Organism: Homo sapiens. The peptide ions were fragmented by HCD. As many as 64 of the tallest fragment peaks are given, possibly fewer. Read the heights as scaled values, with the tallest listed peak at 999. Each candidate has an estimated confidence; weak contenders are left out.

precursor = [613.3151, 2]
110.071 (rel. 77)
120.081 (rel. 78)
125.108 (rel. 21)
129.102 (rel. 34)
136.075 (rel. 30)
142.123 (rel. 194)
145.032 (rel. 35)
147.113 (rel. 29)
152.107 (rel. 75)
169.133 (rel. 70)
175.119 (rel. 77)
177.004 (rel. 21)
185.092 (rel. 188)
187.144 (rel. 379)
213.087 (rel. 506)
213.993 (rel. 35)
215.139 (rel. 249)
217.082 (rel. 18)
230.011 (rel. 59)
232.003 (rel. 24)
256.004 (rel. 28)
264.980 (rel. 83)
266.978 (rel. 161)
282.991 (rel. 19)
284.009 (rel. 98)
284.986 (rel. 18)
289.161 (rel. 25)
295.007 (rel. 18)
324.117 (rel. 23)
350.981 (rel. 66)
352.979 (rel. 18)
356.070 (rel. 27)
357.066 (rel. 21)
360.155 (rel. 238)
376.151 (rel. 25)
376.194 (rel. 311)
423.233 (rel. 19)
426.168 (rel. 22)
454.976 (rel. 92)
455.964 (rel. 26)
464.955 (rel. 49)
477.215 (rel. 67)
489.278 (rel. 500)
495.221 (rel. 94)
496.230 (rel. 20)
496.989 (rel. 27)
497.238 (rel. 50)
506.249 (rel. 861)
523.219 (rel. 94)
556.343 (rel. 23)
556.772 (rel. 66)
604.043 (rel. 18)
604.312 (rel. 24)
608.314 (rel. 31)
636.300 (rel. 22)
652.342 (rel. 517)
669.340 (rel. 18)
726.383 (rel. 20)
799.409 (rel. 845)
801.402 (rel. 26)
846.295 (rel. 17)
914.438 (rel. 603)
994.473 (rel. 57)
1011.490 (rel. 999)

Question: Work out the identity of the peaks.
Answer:
175.119  y1 +R
289.161  y2 +N
376.194  y3 +S
489.278  y4 +L
652.342  y5 +Y
799.409  y6 +F
914.438  y7 +D
1011.490  y8 +P
506.249  y8++
556.772  y9++ +T
215.139  b2 +LT
497.238  y8-H2O++
187.144  a2
604.312  precursor-H2O++
185.092  internal-PD-CO
213.087  internal-PD
360.155  internal-PDF
426.168  internal-DFY
523.219  internal-PDFY
636.300  internal-PDFYL
120.081  immonium F
136.075  immonium Y

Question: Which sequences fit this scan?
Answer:
  LTPDFYLSNR (confidence 0.99)